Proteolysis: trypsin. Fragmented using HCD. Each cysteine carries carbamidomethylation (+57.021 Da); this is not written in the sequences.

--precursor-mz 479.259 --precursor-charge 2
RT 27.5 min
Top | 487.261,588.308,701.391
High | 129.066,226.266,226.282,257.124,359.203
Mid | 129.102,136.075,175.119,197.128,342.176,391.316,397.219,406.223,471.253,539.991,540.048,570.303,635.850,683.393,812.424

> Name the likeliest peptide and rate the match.
1. GAQLTGAPSR (99%)

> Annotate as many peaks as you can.
175.119 y1; 359.203 y3; 487.261 y5; 588.308 y6; 701.391 y7; 129.066 b2; 257.124 b3; 471.253 b5; 342.176 y3-NH3; 570.303 y6-H2O; 812.424 y8-NH3; 406.223 y8-H2O^2

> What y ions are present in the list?
y1, y3, y5, y6 and y7.

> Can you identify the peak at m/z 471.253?
Peak m/z 471.253 -> b5: the first 5 residues (GAQLT), charge 1+.

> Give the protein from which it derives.
G-patch domain-containing protein (CHLRE_11g467591v5, A0A2K3D7E0, Chlamydomonas reinhardtii), residues 386 to 395.